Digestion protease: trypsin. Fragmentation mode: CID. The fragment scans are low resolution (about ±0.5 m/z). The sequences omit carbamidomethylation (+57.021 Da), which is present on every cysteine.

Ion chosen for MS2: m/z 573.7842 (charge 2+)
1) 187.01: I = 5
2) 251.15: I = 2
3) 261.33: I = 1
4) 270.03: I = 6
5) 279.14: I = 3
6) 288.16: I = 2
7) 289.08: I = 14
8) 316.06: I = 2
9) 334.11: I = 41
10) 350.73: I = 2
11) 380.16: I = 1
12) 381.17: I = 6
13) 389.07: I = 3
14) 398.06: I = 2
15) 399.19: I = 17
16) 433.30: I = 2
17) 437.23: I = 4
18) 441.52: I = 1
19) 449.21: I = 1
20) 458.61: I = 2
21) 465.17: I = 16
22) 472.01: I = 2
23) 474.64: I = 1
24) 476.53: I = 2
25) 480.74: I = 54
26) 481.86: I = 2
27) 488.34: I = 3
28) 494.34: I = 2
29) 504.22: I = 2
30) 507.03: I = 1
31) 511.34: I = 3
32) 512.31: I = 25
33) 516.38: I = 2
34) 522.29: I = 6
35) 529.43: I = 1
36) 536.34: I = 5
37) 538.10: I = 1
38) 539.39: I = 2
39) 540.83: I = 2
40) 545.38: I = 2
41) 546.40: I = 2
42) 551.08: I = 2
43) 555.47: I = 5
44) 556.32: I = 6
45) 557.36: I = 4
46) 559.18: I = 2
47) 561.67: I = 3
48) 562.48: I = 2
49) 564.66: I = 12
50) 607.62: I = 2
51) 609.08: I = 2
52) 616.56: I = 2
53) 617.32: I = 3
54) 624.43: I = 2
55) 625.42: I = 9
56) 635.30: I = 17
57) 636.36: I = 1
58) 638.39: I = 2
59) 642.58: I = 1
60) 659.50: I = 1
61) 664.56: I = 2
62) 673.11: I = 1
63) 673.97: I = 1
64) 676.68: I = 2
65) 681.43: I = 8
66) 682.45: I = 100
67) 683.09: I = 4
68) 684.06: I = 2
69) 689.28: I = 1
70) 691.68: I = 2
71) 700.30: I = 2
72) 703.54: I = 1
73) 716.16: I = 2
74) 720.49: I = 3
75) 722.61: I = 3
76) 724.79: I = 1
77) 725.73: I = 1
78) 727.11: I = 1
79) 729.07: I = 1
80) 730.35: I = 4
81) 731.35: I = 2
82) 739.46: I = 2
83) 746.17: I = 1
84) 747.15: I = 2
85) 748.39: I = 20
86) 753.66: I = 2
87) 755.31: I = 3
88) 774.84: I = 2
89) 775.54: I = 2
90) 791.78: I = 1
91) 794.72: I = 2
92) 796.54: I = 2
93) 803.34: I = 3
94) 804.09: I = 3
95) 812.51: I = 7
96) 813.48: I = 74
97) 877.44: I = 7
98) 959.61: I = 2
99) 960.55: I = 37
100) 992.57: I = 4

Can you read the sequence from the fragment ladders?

The precursor, m/z 573.7842 with charge state 2+, has neutral mass 1145.554 Da.

y series, C-terminal end first, starting from the mass of water plus a proton (19.018):
y2 270.03: +251.01 = a gap (could be H + N, in either order)
y3 399.19: +129.16 = E
y4 512.31: +113.12 = L/I
y5 625.42: +113.11 = L/I
y6 682.45: +57.03 = G
y7 813.48: +131.03 = M
y8 960.55: +147.07 = F
What is left from the last y ion to MH+: 186.01 = a gap (could be W, or A + D, or E + G, or S + V, in either order)

b series, read from the N-terminus, starting from a proton (1.007):
b? 187.01: +186.00 = a gap (could be W, or A + D, or E + G, or S + V, in either order)
b? 334.11: +147.10 = F
b? 465.17: +131.06 = M
b? 522.29: +57.12 = G
b? 635.30: +113.01 = L/I
b? 748.39: +113.09 = L/I
b? 877.44: +129.05 = E
b? 992.57: +115.13 = D
The whole peptide (MH+ - H2O) lies 135.98 above the last b ion, matching unidentified residues

Result: <gap 186.00>FMGLLED<gap 135.98>, incomplete where a mass is shown. Each L may be isoleucine.

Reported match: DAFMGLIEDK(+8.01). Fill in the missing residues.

186.00 Da is DA, whose residues add up to 186.064.
135.98 Da is K(+8.01), whose residues add up to 136.109.
Peptide mass: 1145.552 Da (calculated).

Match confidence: confident, 99%
Identified fragments: 270.03 = y2, 399.19 = y3, 512.31 = y4, 625.42 = y5, 682.45 = y6, 813.48 = y7, 960.55 = y8, 480.74 = y8 2+, 187.01 = b2, 334.11 = b3, 465.17 = b4, 522.29 = b5, 635.30 = b6, 748.39 = b7, 877.44 = b8, 992.57 = b9, 381.17 = y3-H2O, 494.34 = y4-H2O, 316.06 = b3-H2O, 617.32 = b6-H2O, 730.35 = b7-H2O, 437.23 = a4, 564.66 = prec-H2O 2+, 636.36 = b6 isotope, 731.35 = b7-H2O isotope